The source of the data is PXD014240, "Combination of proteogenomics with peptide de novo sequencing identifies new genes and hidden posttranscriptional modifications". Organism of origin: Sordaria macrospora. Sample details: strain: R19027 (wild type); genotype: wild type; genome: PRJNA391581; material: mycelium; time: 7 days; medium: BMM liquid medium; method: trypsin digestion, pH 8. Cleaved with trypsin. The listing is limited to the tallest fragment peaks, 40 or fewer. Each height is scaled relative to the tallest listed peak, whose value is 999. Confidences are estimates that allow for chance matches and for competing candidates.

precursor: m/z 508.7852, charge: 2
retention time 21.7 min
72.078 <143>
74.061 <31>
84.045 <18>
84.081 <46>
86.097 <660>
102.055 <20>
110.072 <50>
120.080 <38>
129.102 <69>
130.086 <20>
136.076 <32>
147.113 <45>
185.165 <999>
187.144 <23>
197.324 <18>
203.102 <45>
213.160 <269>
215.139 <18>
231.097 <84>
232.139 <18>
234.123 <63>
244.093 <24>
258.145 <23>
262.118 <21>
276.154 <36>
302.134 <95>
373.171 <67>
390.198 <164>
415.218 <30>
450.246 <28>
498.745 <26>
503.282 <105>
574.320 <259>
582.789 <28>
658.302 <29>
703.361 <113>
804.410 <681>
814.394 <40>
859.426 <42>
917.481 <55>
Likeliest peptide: VITEALNEK (confidence 0.99)
Theoretical neutral mass: 1015.5550 Da
Mass error: +0.9 ppm
Intensity explained: 87%
Backbone bonds with an ion: 7 of 8
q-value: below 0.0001
Protein match: Transcription initiation factor IIA subunit 2 (SMACR_04761, A0A8S9A8S0)
Protein positions: 50-58
Taxon: Sordaria macrospora
Assigned peaks: 74.061 is imm. T, 84.045 is imm. E-18, 84.081 is imm. K-17, 86.097 is imm. L/I, 102.055 is imm. E, 129.102 is y1-18, 130.086 is y1-17, 147.113 is y1, 185.165 is a2, 187.144 is int(IT-28), 203.102 is int(TE-28), 213.160 is b2, 215.139 is int(IT), 231.097 is int(TE), 244.093 is int(NE), 258.145 is y2-18, 276.154 is y2, 302.134 is int(TEA), 373.171 is y3-17, 390.198 is y3, 415.218 is int(ITEA), 450.246 is y8-18^2, 503.282 is y4, 574.320 is y5, 703.361 is y6, 804.410 is y7